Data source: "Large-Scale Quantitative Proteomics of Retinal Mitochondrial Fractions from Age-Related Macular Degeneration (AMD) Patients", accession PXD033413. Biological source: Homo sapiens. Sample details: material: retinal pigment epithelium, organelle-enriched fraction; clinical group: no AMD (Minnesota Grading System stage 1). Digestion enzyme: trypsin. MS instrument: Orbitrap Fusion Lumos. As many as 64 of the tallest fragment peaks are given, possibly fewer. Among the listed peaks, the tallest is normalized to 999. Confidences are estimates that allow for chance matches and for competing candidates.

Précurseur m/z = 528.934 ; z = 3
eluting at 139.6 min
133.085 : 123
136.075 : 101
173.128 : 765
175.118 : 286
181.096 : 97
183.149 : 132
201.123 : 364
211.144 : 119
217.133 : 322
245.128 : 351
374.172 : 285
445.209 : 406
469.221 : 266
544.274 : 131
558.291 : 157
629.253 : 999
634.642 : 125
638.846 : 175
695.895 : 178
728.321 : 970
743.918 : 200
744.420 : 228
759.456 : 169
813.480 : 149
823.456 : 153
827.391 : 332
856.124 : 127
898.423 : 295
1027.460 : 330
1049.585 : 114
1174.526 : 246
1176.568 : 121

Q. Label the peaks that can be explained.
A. y1 +R (175.118), y3 +MY (469.221), y4 +C[Carbamidomethyl] (629.253), y5 +V (728.321), y6 +V (827.391), y7 +A (898.423), y8 +E (1027.460), y9 +F (1174.526), b2 +SI (201.123), a2 (173.128), internal LP-CO (183.149), internal LP (211.144), internal PF-CO (217.133), internal PF (245.128), internal PFE (374.172), internal PFEA (445.209), internal PFEAV (544.274), immonium Y (136.075)

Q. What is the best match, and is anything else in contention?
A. SILPFEAVVC[Carbamidomethyl]MYR
Est. probability: 0.99

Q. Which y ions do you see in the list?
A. y1, y3, y4, y5, y6, y7, y8 and y9.

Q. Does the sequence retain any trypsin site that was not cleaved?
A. No missed cleavages.

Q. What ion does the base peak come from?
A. The ion observed at m/z 629.253 is y4. It represents the last 4 residues (CMYR), charge 1+.